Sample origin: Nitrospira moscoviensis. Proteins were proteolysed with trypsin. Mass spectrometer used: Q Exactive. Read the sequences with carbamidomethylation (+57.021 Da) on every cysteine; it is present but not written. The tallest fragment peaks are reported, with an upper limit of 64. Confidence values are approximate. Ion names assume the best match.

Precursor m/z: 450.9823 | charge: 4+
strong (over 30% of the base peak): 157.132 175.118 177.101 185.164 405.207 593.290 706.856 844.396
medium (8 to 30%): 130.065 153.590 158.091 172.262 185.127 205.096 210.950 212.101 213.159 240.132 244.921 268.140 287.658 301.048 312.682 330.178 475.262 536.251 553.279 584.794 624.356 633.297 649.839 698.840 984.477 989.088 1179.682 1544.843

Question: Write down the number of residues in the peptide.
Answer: Residue count: 17.

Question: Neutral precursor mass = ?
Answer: 1799.900 Da, the result of (m/z minus 1.00728) times 4.

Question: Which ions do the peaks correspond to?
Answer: y(1) 175.118 | y(3) 405.207 | y(4) 536.251 | y(5) 633.297 | y(7) 844.396 | y(10)^2+ 593.290 | y(11)^2+ 649.839 | y(13)^2+ 706.856 | b(2) 185.127 | y(1)-NH3 158.091 | a(2) 157.132 | int. GF-CO 177.101 | int. GF 205.096 | int. PN 212.101

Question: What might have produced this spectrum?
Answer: {"LAGFGGLGQRPNPMTER": "99%"}

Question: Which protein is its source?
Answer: Uncharacterized protein (NITMOv2_1768, A0A0K2GB67), residues 160 to 176.

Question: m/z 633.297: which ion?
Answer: Peak m/z 633.297 -> y(5): the last 5 residues (PMTER), charge 1+.

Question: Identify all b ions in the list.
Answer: b2.

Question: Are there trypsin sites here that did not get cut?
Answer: Count: 0.